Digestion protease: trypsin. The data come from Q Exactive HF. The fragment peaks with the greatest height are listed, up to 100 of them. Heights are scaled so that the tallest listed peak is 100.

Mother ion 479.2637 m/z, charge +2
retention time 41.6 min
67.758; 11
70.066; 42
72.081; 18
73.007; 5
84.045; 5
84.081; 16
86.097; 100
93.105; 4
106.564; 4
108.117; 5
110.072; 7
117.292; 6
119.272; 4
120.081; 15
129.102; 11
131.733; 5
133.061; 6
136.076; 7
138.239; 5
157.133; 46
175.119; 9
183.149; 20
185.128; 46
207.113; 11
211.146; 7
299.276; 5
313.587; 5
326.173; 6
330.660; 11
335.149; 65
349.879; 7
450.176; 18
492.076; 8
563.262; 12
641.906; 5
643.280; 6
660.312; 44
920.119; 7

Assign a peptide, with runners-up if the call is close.
ALLPIDC(+57.02)R
Confidence: confident
Alternatives: -

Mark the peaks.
{"y(1)": 175.119, "y(2)": 335.149, "y(3)": 450.176, "y(4)": 563.262, "y(5)": 660.312, "y(5)^2": 330.660, "b(2)": 185.128, "y(5)-NH3": 643.280, "a(2)": 157.133, "int(LP-CO)": 183.149, "int(LP)": 211.146, "int(PID)": 326.173, "imm P": 70.066, "imm L/I": 86.097}

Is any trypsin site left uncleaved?
No.

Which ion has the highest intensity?
The peak at m/z 86.097 is imm L/I: the immonium ion of leucine or isoleucine.

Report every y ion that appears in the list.
y1, y2, y3, y4 and y5.

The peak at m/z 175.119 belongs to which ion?
Identity of m/z 175.119: y(1) - the last residue (R), charge 1+.